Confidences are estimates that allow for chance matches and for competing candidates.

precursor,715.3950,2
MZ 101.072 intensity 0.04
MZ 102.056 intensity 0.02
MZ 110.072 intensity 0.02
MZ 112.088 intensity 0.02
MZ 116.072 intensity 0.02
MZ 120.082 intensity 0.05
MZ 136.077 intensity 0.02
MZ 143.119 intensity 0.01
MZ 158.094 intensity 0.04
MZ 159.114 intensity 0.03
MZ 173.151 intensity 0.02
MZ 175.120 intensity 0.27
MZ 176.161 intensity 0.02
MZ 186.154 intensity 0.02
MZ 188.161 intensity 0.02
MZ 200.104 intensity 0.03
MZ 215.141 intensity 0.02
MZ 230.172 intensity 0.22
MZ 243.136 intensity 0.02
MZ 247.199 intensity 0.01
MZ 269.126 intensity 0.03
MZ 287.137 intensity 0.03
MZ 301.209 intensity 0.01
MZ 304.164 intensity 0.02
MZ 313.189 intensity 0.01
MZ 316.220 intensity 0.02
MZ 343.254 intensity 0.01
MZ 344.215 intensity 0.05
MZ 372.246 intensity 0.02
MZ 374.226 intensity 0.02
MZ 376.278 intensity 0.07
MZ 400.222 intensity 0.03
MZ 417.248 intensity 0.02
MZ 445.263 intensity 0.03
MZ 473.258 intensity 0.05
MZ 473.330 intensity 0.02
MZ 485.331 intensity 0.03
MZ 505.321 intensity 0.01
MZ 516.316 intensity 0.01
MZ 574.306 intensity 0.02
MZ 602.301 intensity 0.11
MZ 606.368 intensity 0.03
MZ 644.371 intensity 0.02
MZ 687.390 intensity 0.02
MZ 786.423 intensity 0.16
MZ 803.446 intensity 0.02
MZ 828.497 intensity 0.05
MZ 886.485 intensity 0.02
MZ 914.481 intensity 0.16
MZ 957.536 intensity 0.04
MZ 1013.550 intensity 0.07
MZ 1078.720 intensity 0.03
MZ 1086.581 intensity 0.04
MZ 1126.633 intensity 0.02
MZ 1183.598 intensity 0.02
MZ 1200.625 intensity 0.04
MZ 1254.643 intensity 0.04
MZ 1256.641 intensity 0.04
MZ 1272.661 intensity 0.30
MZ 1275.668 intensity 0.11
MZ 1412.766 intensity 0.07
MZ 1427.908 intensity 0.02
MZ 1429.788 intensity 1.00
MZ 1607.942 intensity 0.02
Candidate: [TMT6plex]-NEELAQVLER, probability 99%
Modified residues: a TMT 6/10/11-plex tag on the N-terminus; Chemical formula: C58[13C]4H105N16[15N]O21; Intensity explained: 67%; Species: Cupriavidus necator
Matched peaks: y1 (175.12), y2 (304.16), y3 (417.25), y4 (516.32), y5 (644.37), y7 (828.50), y8 (957.54), y9 (1086.58), b1 (344.22), b2 (473.26), b3 (602.30), b5 (786.42), b6 (914.48), b7 (1013.55), b8 (1126.63), y1-17 (158.09), y2-17 (287.14), y3-17 (400.22), a1 (316.22), a2 (445.26), a3 (574.31), a6 (886.49), p (1429.79), internal-LAQ (313.19), imm(Q) (101.07), imm(E) (102.06), imm(R-17) (112.09), intact tag (230.17)

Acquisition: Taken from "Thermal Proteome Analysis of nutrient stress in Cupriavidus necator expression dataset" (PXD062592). Biological source: Cupriavidus necator H16. Recorded for this sample: strain: H16; material: cells. The peptides come from proteins digested with trypsin. The measurements were made on Q Exactive. Processing: isotope clusters collapsed and converted to charge 1; other peaks left as measured.